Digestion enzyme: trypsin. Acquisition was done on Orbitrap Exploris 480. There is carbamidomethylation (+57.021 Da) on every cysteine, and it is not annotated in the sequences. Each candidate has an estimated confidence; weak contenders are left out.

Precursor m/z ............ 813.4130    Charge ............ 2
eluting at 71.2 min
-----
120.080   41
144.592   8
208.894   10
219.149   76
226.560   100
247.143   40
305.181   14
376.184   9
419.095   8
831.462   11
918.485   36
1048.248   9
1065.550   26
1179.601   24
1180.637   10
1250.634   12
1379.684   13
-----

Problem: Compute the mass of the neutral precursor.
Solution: 1624.811 Da, where the mass equals 2 times (m/z − 1.00728).

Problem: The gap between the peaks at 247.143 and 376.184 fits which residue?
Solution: Gap of 129.041 observed, consistent with residue mass 129.043 for glutamate (E).

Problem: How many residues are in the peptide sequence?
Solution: 15 residues long.

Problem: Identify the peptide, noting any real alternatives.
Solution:
1) FVEANFSAVQDLSAK, probability 0.99

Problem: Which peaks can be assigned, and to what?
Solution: imm F at 120.080 | a2 at 219.149 | b2 at 247.143 | y3 at 305.181 | b3 at 376.184 | y8 at 831.462 | y9 at 918.485 | y10 at 1065.550 | y11 at 1179.601 | y12 at 1250.634 | y13 at 1379.684

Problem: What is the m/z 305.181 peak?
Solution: That's y3 at m/z 305.181, in other words the last 3 residues (SAK), charge 1+.